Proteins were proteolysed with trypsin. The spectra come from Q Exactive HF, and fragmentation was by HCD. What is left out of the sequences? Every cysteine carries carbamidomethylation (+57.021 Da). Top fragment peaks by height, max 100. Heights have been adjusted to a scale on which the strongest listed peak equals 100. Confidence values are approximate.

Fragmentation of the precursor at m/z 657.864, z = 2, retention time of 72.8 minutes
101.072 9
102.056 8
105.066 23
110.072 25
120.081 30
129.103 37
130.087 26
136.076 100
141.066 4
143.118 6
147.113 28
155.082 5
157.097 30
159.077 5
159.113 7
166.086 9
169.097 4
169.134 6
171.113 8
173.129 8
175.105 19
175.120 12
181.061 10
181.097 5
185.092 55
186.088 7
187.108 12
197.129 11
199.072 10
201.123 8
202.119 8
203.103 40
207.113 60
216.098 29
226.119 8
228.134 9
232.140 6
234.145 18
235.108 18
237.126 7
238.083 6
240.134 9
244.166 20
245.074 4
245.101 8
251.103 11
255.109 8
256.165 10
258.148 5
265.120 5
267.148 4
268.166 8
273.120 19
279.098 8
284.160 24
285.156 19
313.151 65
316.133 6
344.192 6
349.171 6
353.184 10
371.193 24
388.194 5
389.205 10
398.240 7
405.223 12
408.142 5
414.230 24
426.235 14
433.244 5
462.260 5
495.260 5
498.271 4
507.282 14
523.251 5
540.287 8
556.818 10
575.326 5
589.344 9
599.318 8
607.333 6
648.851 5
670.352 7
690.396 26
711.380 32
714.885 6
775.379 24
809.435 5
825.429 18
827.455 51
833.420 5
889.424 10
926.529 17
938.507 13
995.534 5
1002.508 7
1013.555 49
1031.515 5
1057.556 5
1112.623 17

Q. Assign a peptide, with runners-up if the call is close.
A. TTVSVHTRPVAF (very strong, 99%)

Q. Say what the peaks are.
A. 110.072 [imm. H]; 120.081 [imm. F]; 166.086 [y1]; 175.105 [a2]; 185.092 [b2-18]; 203.103 [b2]; 237.126 [y2]; 268.166 [int. PVA]; 284.160 [b3-18]; 371.193 [b4-18]; 389.205 [b4]; 405.223 [y7-18^2]; 414.230 [y7^2]; 433.244 [y4]; 498.271 [y9-18^2]; 507.282 [y9^2]; 556.818 [y10^2]; 575.326 [b11^2]; 589.344 [y5]; 607.333 [y11^2]; 648.851 [parent-18^2]; 690.396 [y6]; 809.435 [y7-18]; 827.455 [y7]; 926.529 [y8]; 995.534 [y9-18]; 1013.555 [y9]; 1112.623 [y10]

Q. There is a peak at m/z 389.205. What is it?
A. That peak, m/z 389.205, is b4: the first 4 residues (TTVS), charge 1+.

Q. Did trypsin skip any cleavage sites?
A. Count: 0.